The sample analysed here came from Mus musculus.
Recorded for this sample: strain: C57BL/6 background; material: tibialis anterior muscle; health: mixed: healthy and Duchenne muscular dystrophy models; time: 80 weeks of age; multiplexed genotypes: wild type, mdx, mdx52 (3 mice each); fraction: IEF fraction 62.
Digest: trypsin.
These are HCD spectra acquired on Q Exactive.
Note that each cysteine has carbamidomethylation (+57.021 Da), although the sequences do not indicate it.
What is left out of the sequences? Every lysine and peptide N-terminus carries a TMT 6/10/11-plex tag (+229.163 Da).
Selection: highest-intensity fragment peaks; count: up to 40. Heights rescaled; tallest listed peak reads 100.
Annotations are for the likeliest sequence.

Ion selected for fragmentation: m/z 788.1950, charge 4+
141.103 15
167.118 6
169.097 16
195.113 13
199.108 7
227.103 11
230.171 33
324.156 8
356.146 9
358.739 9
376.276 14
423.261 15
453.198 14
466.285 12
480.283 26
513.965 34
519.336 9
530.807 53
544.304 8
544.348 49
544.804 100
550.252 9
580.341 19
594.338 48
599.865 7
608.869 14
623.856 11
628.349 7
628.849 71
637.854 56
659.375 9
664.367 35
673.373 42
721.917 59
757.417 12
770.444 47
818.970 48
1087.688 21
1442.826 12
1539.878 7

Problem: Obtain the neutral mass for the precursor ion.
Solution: The calculation (m/z − 1.00728) × 4 returns 3148.751 Da.

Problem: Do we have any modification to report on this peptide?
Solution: Yes, the peptide bears methylation on E19.

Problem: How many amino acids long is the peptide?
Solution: A total of 20 residues.

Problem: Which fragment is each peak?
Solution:
376.276  y1
519.336  y2
1087.688  y5
544.348  y5 2+
608.869  y6 2+
1442.826  y8
721.917  y8 2+
1539.878  y9
770.444  y9 2+
513.965  y9 3+
818.970  y10 2+
358.739  b2 2+
423.261  b3 2+
480.283  b4 2+
544.804  b5 2+
594.338  b6 2+
637.854  b7 2+
673.373  b8 2+
757.417  b10 2+
599.865  y6-H2O 2+
628.849  b7-H2O 2+
664.367  b8-H2O 2+
141.103  internal AP-CO
167.118  internal PP-CO
169.097  internal AP
195.113  internal PP
199.108  internal PE-CO
227.103  internal PE
324.156  internal PPE
356.146  internal PEE
453.198  internal PPEE
550.252  internal PPPEE
230.171  tag ion

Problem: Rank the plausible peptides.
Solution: KEENEVSAPAPPPEEPNKE[Methyl]K
Match confidence: 90%

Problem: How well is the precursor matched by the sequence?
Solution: The calculated m/z comes out at 788.1930, for an error of +2.6 ppm.

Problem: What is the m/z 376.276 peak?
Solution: mz=376.276; ion=y1; description=the last residue (K), charge 1+

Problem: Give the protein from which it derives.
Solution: Myosin-binding protein C, slow-type (Mybpc1, Q6P6L5), residues 7 to 26.

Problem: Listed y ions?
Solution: y1, y2, y5, y6, y8, y9 and y10.